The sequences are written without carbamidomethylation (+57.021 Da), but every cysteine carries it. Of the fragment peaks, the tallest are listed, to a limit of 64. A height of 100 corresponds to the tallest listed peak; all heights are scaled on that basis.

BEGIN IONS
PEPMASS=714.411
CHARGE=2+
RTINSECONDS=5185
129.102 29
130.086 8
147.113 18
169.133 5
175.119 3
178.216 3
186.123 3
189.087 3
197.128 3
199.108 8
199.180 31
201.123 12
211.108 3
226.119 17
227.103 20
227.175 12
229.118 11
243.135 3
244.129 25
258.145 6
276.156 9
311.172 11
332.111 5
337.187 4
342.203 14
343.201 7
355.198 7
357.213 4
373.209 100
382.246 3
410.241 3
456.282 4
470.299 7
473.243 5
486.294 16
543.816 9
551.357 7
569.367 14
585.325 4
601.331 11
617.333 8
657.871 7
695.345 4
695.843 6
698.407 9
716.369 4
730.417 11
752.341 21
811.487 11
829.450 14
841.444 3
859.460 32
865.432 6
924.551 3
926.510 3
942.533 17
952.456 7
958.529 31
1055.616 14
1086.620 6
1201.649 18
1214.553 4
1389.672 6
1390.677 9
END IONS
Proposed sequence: LLDKVELMLPEK
Match probability: 0.99
Next best: none
Explained intensity: 78% | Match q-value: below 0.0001 | From protein: Mitochondrial pyruvate carrier 2 (MPC2, O95563) | Position in protein: 16-27 | Protein's organism: Homo sapiens | Order taken from the database: none
Peak annotations:
129.102 → y1-H2O+
130.086 → y1-NH3+
147.113 → y1+
199.108 → int. PE-CO
199.180 → a2+
201.123 → int. LD-CO
227.103 → int. PE
227.175 → b2+
229.118 → int. LD
243.135 → int. EL
244.129 → int. DK
258.145 → y2-H2O+
276.156 → y2+
342.203 → b3+
343.201 → int. DKV
355.198 → y3-H2O+
357.213 → int. LDK
373.209 → y3+
456.282 → int. LDKV
470.299 → b4+
473.243 → int. VELM
486.294 → y4+
543.816 → y9++
551.357 → b5-H2O+
569.367 → b5+
601.331 → y10++
617.333 → y5+
657.871 → y11++
698.407 → b6+
730.417 → y6+
811.487 → b7+
841.444 → y7-H2O+
859.460 → y7+
942.533 → b8+
958.529 → y8+
1055.616 → b9+
1086.620 → y9+
1201.649 → y10+

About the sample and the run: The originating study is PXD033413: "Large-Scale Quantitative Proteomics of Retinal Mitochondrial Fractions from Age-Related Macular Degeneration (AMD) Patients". Derived from Homo sapiens. RPE pellets freeze/thawed, differential centrifugation to organelle-enriched fraction; surfactant cocktail extraction, precipitation, on-pellet tryptic digestion; nano-LC (65 cm C18, 180 min) Orbitrap Fusion Lumos DDA, HCD, 240k MS1 (IonStar label-free). The sample: material: retinal pigment epithelium, organelle-enriched fraction; clinical group: no AMD (Minnesota Grading System stage 1). Proteins were subjected to digestion with trypsin. These spectra were measured on Orbitrap Fusion Lumos.